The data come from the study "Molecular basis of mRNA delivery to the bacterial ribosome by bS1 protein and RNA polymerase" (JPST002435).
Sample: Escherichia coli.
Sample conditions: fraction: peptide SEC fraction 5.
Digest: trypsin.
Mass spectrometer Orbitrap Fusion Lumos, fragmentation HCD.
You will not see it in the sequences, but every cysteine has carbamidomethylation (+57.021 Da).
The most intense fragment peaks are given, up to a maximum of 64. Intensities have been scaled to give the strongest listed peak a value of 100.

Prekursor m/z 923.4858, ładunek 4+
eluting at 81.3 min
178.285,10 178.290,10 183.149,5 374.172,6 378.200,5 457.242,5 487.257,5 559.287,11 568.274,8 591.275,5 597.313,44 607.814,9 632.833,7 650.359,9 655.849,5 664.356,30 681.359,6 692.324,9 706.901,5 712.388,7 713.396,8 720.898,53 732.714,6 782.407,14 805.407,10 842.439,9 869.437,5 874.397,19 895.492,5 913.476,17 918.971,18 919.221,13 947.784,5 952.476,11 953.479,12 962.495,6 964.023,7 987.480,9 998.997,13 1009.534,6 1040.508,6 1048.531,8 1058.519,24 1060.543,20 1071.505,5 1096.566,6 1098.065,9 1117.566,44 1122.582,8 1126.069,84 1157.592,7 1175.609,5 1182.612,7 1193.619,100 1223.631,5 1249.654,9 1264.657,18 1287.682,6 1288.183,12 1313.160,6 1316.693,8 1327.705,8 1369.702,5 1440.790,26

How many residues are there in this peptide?
36 residues.

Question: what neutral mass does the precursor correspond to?
Taking the proton mass 1.00728 off the m/z and then multiplying by 4 gives 3689.914 Da.

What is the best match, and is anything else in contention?
KASQNAIEAFGPLLPEFLGGSADLAPSNLTLW[Trp->Kynurenin]SGSK [90%]

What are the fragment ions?
int(PEF)	374.172
y4	378.200
b9++	457.242
int(LPEF)	487.257
b11++	559.287
y5	568.274
y11++	597.313
b12++	607.814
y12++	632.833
b13-NH3++	655.849
b13++	664.356
y6	681.359
b14-NH3++	712.388
b7	713.396
b14++	720.898
y7	782.407
b8	842.439
y8	895.492
b9	913.476
prec-NH3++++	919.221
b18++	964.023
y9	1009.534
b10	1060.543
y10	1096.566
b11	1117.566
y22++	1126.069
b23++	1157.592
y11-H2O	1175.609
y23++	1182.612
y11	1193.619
b25++	1249.654
y12	1264.657
y25++	1287.682
y25++ 13C	1288.183
b13	1327.705
b14	1440.790

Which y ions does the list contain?
y4, y5, y6, y7, y8, y9, y10, y11, y12, y22, y23 and y25.